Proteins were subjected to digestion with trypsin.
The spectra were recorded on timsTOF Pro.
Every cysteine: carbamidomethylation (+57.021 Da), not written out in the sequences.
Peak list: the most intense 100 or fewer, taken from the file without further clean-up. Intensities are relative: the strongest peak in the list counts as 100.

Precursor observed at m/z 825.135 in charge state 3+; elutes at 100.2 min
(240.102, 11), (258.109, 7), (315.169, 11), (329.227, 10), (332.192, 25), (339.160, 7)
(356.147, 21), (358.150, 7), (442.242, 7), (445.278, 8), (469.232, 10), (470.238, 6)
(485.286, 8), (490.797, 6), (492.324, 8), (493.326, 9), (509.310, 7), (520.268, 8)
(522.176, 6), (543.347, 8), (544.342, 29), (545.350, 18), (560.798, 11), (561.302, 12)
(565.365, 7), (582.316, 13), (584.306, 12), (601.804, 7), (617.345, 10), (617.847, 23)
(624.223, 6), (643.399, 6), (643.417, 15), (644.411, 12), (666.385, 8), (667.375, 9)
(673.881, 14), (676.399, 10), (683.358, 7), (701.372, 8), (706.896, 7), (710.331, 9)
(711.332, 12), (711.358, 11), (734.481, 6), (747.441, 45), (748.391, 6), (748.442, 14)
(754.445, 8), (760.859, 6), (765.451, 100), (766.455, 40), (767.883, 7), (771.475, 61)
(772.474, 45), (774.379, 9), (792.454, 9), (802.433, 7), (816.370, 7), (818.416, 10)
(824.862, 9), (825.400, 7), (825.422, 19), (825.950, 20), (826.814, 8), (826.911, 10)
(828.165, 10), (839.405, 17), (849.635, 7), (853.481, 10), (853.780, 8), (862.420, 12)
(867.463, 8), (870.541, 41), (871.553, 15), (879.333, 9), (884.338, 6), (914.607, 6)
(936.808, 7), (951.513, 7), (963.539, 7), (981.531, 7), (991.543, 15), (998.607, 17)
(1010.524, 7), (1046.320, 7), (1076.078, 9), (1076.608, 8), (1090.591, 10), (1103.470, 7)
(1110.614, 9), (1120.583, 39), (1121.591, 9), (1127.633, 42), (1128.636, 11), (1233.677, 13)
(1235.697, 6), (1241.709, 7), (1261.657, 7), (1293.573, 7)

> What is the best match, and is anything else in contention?
* PLIPASSVPEELIEQVQVVLQGK	0.99

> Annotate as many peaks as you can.
258.109 int. EQ, 315.169 y3-NH3, 332.192 y3, 356.147 int. PEE, 445.278 y4, 469.232 int. PEEL, 470.238 int. PEEL M+1, 492.324 b5, 544.342 y5, 545.350 y5 M+1, 582.316 int. PEELI, 643.417 y6, 666.385 b7, 711.358 int. PEELIE, 747.441 b8-H2O, 748.442 b8-H2O M+1, 754.445 y7-NH3, 765.451 b8, 766.455 b8 M+1, 771.475 y7, 772.474 y7 M+1, 870.541 y8, 991.543 b10, 998.607 y9, 1110.614 y10-NH3, 1120.583 b11, 1121.591 b11 M+1, 1127.633 y10, 1128.636 y10 M+1, 1233.677 b12

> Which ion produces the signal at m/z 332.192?
The identity of the m/z 332.192 peak is y3: the last 3 residues (QGK), charge 1+.

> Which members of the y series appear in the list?
y3, y4, y5, y6, y7, y8, y9 and y10.